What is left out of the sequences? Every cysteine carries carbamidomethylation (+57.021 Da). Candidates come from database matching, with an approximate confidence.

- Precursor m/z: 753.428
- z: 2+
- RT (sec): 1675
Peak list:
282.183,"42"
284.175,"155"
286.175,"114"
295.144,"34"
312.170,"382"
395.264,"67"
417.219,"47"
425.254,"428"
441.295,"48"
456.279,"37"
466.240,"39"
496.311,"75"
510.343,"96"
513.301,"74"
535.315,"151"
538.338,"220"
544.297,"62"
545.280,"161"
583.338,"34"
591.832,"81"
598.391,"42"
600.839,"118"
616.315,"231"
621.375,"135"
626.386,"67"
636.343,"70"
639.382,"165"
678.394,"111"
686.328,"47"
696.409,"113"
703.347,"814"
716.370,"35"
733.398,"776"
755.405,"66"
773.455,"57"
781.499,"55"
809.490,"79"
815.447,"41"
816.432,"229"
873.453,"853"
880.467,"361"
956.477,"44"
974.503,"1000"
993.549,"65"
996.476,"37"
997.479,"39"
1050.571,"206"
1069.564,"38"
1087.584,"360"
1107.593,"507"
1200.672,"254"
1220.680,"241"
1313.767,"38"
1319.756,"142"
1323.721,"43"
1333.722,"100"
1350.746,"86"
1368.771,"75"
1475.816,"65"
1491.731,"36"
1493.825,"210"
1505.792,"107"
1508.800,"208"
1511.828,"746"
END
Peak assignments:
m/z 466.240: y3
m/z 636.343: y5
m/z 733.398: y6
m/z 880.467: y7
m/z 993.549: y8
m/z 1050.571: y9
m/z 1107.593: y10
m/z 1220.680: y11
m/z 1319.756: y12
m/z 286.175: b3
m/z 456.279: b5
m/z 513.301: b6
m/z 626.386: b7
m/z 773.455: b8
m/z 716.370: y6-NH3
m/z 598.391: a7
Interpretation: SVVIGGLFPGIQYR (99%)
Modified residues: none; Elemental formula: C71H112N18O18; Calculated mass: 1504.8402 Da; Matched intensity: 25%; Protein: Roundabout homolog 2 (Robo2, Q7TPD3); Organism: Mus musculus; Measured neutral mass: 1504.841 Da; Order not fixed by the main ion series: S1-V2, G10-I11, Q12-R14

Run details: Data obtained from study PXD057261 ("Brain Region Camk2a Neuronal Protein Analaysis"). The sample analysed here came from Mus musculus. Experimental condition: extract: BONCAT-labelled protein enrichment (DBCO beads). Peptides were produced with trypsin as the protease. The instrument was timsTOF Pro.